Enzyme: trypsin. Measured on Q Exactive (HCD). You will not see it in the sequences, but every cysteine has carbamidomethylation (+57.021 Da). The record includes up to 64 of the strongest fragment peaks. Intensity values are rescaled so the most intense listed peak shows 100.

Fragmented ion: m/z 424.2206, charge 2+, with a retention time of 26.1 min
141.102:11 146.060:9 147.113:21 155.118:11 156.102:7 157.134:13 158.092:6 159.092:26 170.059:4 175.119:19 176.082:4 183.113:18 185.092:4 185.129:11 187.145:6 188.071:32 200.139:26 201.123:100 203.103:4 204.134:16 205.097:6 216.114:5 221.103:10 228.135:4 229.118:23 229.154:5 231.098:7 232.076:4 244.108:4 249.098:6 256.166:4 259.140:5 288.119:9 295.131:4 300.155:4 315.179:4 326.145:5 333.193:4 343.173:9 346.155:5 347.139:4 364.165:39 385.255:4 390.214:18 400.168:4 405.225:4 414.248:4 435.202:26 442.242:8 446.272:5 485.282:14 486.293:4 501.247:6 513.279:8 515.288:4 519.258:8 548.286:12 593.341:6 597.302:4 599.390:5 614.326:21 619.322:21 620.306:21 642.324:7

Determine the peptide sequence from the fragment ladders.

The precursor ion at m/z 424.2206 carries charge 2+, so its neutral mass is 846.427 Da.

Beginning at water plus a proton (19.018), read the y ions from the C-terminus:
y1 147.113: +128.095 = K
y2 204.134: +57.021 = G
y3 364.165: +160.031 = C(+57.02)
y4 435.202: +71.037 = A
y5 548.286: +113.084 = L/I
y6 619.322: +71.036 = A
The last y ion falls 228.11 short of MH+, which corresponds to a gap that fits D + L/I, or E + V, or M + P (order open)

b-ion ladder, read starting at the N-terminus, from a single proton (1.007):
b2 229.118: +228.111 = a gap that fits D + L/I, or E + V, or M + P (order open)
b3 300.155: +71.037 = A

From these steps alone: [gap 228.111]ALACGK. Leu and Ile weigh the same, so both are written L.

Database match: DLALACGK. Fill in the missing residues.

228.111 = DL (calculated 228.111)
The whole peptide comes to 846.427 Da, against 846.427 measured.

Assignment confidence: 0.99
Ion assignments:
m/z 147.113: y1
m/z 201.123: a2
m/z 204.134: y2
m/z 229.118: b2
m/z 256.166: internal-ALA
m/z 300.155: b3
m/z 346.155: y3-H2O
m/z 347.139: y3-NH3
m/z 364.165: y3
m/z 435.202: y4
m/z 548.286: y5
m/z 619.322: y6